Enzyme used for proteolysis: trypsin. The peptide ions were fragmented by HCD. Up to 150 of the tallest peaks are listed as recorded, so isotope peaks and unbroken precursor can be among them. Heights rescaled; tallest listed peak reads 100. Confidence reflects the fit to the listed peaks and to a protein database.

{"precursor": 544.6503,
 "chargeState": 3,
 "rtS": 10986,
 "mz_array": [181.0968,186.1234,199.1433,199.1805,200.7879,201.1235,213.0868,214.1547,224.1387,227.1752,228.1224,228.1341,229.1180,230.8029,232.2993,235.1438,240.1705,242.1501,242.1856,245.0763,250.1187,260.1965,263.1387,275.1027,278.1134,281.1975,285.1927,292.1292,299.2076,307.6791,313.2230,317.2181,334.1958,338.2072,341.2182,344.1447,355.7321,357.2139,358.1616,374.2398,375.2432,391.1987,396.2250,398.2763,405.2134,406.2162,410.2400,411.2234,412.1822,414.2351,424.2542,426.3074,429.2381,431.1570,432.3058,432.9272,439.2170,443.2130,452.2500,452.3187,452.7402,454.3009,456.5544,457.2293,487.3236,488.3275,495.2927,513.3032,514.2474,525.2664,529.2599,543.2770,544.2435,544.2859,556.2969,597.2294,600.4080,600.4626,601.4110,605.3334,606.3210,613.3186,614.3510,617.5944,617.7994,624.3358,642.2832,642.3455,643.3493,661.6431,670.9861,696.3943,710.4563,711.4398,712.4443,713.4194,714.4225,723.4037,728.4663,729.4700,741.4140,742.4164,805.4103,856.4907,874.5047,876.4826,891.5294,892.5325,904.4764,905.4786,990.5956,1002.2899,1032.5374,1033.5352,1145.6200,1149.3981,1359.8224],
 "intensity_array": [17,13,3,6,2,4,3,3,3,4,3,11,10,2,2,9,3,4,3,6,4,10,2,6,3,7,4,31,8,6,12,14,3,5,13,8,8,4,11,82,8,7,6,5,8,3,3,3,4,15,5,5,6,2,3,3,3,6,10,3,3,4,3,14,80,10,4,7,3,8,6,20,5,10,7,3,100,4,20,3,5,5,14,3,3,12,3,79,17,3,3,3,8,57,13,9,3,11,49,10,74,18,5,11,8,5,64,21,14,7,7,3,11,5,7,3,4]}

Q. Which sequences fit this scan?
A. GKLDEVVYQLIGGLK
Match probability: 99%

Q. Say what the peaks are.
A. 186.1234 (b2), 199.1433 (int VV), 199.1805 (int LI-CO), 201.1235 (int LD-CO), 214.1547 (int QL-CO), 227.1752 (int LI), 228.1341 (int IGG), 229.1180 (int LD), 242.1501 (int QL), 242.1856 (y2-H2O), 245.0763 (int DE), 260.1965 (y2), 263.1387 (b5-H2O++), 281.1975 (b3-H2O), 292.1292 (int YQ), 299.2076 (b3), 317.2181 (y3), 341.2182 (int LIGG), 344.1447 (int DEV), 357.2139 (y4-NH3), 358.1616 (int LDE), 374.2398 (y4), 375.2432 (y4 iso1), 391.1987 (int VYQ), 396.2250 (b4-H2O), 405.2134 (int YQL), 406.2162 (int YQL iso1), 414.2351 (b4), 443.2130 (int DEVV), 452.7402 (b8++), 457.2293 (int LDEV), 487.3236 (y5), 488.3275 (y5 iso1), 525.2664 (b5-H2O), 600.4080 (y6), 601.4110 (y6 iso1), 614.3510 (a6), 624.3358 (b6-H2O), 642.3455 (b6), 643.3493 (b6 iso1), 711.4398 (y7-NH3), 712.4443 (y7-NH3 iso1), 713.4194 (a7), 714.4225 (a7 iso1), 723.4037 (b7-H2O), 728.4663 (y7), 729.4700 (y7 iso1), 741.4140 (b7), 742.4164 (b7 iso1), 874.5047 (y8-NH3), 876.4826 (a8), 891.5294 (y8), 892.5325 (y8 iso1), 904.4764 (b8), 905.4786 (b8 iso1), 990.5956 (y9), 1032.5374 (b9), 1033.5352 (b9 iso1), 1145.6200 (b10)